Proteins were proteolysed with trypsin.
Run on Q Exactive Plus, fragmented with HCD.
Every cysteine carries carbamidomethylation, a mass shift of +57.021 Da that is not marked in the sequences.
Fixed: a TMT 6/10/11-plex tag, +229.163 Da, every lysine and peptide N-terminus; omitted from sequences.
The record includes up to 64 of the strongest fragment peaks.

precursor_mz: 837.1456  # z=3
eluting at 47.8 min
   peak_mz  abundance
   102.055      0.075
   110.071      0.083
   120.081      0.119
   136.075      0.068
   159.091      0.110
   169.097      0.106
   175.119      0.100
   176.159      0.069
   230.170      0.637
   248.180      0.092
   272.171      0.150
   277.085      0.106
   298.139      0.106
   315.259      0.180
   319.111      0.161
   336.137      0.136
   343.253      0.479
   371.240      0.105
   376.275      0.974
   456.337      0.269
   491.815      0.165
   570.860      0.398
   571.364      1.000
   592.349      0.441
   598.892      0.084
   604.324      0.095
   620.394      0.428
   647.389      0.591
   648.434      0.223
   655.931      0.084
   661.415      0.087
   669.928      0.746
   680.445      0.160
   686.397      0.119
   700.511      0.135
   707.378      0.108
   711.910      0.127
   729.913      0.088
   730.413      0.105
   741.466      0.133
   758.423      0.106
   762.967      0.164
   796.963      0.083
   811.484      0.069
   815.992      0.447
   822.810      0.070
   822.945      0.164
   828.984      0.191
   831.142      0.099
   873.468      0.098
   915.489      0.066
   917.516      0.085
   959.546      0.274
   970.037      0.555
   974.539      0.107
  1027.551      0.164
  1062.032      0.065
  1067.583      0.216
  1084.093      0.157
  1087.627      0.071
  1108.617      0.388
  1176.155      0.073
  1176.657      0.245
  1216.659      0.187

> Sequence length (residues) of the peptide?
19 amino acid residues.

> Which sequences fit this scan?
IIN(deam)VVGRPVDELGPIDTDK - 0.99

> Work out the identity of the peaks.
y1 at 376.28 | y3 at 592.35 | y4 at 707.38 | y6 at 917.52 | y7 at 974.54 | y8 at 1087.63 | y9 at 1216.66 | y16(2+) at 970.04 | y17(2+) at 1027.55 | y18(2+) at 1084.09 | b1 at 343.25 | b2 at 456.34 | b3 at 571.36 | b7(2+) at 491.82 | b10(2+) at 647.39 | b11(2+) at 711.91 | b13(2+) at 796.96 | b16(2+) at 959.55 | b18(2+) at 1067.58 | a1 at 315.26 | precursor-H2O(3+) at 831.14 | immonium E at 102.06 | whole tag at 230.17

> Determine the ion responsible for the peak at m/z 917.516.
m/z 917.516 = y6; the last 6 residues (PIDTDK), charge 1+.

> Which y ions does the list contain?
y1, y3, y4, y6, y7, y8, y9, y16, y17 and y18.

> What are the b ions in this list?
b1, b2, b3, b7, b10, b11, b13, b16 and b18.

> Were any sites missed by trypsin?
No missed sites.